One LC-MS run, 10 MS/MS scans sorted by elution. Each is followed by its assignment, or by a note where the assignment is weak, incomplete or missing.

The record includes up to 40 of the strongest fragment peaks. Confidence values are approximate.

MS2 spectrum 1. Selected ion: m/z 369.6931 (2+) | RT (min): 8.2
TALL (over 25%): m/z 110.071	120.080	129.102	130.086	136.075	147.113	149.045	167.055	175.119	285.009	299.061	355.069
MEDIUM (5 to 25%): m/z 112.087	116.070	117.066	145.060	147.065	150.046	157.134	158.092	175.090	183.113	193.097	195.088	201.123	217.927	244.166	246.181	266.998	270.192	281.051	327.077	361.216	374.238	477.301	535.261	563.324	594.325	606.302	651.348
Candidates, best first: {"SGGYGAVK": "fair"}
Observed mass: 737.372 Da
Fragment ions: 147.11 is y1, 246.18 is y2, 374.24 is y4, 594.33 is y6, 651.35 is y7, 145.06 is b2, 129.10 is y1-18, 130.09 is y1-17, 117.07 is a2, 136.08 is Imm-Y

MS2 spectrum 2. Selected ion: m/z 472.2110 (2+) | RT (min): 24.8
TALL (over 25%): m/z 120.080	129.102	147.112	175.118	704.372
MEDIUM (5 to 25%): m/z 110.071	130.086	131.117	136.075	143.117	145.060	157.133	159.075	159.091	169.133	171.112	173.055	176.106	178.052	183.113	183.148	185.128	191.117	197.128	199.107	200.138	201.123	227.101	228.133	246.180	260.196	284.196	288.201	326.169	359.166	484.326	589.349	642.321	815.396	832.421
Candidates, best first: {"DGEFNFSK": "tentative"}
Observed mass: 942.407 Da
Fragment ions: 147.11 is y1, 642.32 is y5, 173.06 is b2, 129.10 is y1-18, 130.09 is y1-17, 145.06 is a2, 120.08 is Imm-F

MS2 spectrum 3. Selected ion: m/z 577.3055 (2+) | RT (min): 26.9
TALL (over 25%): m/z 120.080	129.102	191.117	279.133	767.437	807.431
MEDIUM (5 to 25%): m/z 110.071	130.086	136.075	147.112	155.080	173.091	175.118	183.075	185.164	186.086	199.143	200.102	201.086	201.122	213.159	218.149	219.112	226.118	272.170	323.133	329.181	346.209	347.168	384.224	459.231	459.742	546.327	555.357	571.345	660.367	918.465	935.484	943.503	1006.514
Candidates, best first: {"EAANPDGLIPR via the M+1 peak": "firm"}
Monoisotopic mass: 1151.5935 Da; Cleavages seen: 5 of 10; Observed mass: 1152.596 Da (M+1 peak)
Fragment ions: 175.12 is y1, 272.17 is y2, 555.36 is y5, 767.44 is y7, 384.22 is y7^2+, 201.09 is b2, 935.48 is y9-17, 183.08 is b2-18, 173.09 is a2

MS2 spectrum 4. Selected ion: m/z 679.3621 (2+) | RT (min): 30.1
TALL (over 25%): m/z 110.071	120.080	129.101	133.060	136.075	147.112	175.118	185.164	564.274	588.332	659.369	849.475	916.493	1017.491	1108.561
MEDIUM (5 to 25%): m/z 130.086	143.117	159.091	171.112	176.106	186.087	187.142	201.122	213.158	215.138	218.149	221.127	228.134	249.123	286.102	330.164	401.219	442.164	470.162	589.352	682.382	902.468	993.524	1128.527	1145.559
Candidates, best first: {"IVQN[Deamidated]GWAGAELAK": "good"}
Monoisotopic mass: 1356.7038 Da; Cleavages seen: 7 of 12; Observed mass: 1356.710 Da
Fragment ions: 147.11 is y1, 218.15 is y2, 588.33 is y6, 659.37 is y7, 902.47 is y9, 1017.49 is y10, 1145.56 is y11, 213.16 is b2, 129.10 is y1-18, 130.09 is y1-17, 201.12 is y2-17, 1128.53 is y11-17, 564.27 is y11-18^2+, 185.16 is a2, 159.09 is Imm-W

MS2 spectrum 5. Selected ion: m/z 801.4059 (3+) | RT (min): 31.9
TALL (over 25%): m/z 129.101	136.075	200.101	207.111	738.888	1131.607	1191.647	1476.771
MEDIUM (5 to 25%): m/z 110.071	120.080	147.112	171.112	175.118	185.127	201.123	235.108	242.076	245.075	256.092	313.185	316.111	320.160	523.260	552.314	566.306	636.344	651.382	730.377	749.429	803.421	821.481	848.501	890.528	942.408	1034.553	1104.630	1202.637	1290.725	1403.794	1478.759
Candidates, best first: {"AYN[Deamidated]GSVYGIPSTGNAQGIVYNKK": "good", "AYNGSVYGIPSTGNAQGIVYNKK via the M+1 peak": "speculative"}
The 1 Da shift has two readings: isotope or deamidation.
Monoisotopic mass: 2401.1914 Da; Cleavages seen: 7 of 22; Observed mass: 2401.196 Da
Fragment ions (best match): 147.11 is y1, 552.31 is y4, 651.38 is y5, 821.48 is y7, 1191.65 is y11, 1476.77 is y14, 738.89 is y14^2+, 235.11 is b2, 129.10 is y1-18, 730.38 is y14-17^2+, 207.11 is a2, 320.16 is int VYG, 136.08 is Imm-Y

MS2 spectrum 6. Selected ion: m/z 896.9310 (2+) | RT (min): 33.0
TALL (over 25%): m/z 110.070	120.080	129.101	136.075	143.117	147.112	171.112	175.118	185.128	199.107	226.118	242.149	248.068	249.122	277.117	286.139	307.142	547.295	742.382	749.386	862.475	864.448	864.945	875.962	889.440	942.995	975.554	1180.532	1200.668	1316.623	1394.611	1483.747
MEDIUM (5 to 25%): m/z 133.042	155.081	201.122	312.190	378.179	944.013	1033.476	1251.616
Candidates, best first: {"AVAEQNPADIEALAAC[Carbamidomethyl]K with a sodium ion in place of a proton (+21.982 Da); the site is not settled": "tentative"}
Observed mass: 1791.847 Da
Fragment ions: 147.11 is y1, 307.14 is y2, 378.18 is y3, 171.11 is b2, 242.15 is b3, 129.10 is y1-18, 143.12 is a2, 133.04 is Imm-C(cam)

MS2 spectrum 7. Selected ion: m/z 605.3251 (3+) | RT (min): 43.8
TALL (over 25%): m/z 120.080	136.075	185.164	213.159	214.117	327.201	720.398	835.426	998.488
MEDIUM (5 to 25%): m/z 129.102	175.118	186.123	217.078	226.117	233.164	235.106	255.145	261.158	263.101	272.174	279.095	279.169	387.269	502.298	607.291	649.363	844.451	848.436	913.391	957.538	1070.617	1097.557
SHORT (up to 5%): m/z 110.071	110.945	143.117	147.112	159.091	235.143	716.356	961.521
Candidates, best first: {"TDVPQGAAILGAISGAHHV": "good"}
Monoisotopic mass: 1812.9482 Da; Cleavages seen: 5 of 18; Observed mass: 1812.953 Da; Cleavage: one end was not made by the enzyme
Fragment ions: 255.15 is y2, 607.29 is y6, 848.44 is y9, 961.52 is y10, 217.08 is b2, 835.43 is b9-18, 110.07 is Imm-H

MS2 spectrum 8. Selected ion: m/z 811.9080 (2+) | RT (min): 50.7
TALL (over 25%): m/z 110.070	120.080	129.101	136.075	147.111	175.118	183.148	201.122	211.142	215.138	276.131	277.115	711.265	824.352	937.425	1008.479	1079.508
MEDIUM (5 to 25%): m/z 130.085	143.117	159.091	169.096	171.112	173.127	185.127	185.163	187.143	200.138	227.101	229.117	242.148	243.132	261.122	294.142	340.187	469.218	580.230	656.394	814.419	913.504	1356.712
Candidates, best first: {"SLKNELEVVEGMQF": "fair"}
Observed mass: 1621.801 Da
Fragment ions: 294.14 is y2, 201.12 is b2, 814.42 is b7, 913.50 is b8, 277.12 is y2-17, 173.13 is a2, 120.08 is Imm-F

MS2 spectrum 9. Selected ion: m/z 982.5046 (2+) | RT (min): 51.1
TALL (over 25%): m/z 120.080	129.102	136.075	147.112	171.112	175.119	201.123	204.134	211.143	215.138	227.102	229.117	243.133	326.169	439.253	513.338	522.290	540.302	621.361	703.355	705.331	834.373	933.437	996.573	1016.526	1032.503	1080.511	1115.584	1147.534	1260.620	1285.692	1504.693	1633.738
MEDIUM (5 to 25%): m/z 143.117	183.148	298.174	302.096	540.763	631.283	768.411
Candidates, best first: {"ITNGEYGIVALEPC[Carbamidomethyl]WIK via the M+1 peak": "fair", "ITN[Deamidated]GEYGIVALEPC[Carbamidomethyl]WIK": "speculative"}
The 1 Da shift has two readings: isotope or deamidation.
Observed mass: 1962.995 Da (M+1 peak)
Fragment ions (best match): 147.11 is y1, 703.36 is y5, 1016.53 is y8, 1115.58 is y9, 1285.69 is y11, 215.14 is b2, 129.10 is y1-18, 136.08 is Imm-Y

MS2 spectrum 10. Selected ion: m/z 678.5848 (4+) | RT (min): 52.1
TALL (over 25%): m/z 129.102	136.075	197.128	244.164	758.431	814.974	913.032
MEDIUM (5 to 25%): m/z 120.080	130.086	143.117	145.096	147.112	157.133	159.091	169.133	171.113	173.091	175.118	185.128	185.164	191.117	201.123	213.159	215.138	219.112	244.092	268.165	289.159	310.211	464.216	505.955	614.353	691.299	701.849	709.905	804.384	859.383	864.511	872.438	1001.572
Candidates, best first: {"ATLKPEGQQALDQLYTQLSNMDPK with a sodium ion in place of a proton (+21.982 Da); the site is not settled": "tentative"}
Observed mass: 2710.310 Da
Fragment ions: 147.11 is y1, 244.16 is y2, 691.30 is y6, 804.38 is y7, 173.09 is b2, 701.85 is b13^2+, 129.10 is y1-18, 130.09 is y1-17, 268.17 is b3-18, 145.10 is a2, 136.08 is Imm-Y

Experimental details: The study tests how 312 therapeutic compounds affect the metaproteomes of six ex vivo cultured human gut microbiota, looking at functional redundancy and antimicrobial resistance proteins. This deposit holds two label-free runs from the drug-screen plates. Ex vivo fecal microbiota cultured with drugs; proteins trypsin-digested; label-free nanoLC-MS/MS on C18 tip column, 1 h gradient, Orbitrap Exploris 480, DDA top-15 HCD. Conditions of this sample: organism: human gut metagenome; material: feces (ex vivo cultured gut microbiota). Protease used: trypsin. Instrument: Orbitrap Exploris 480 (fragmentation by HCD).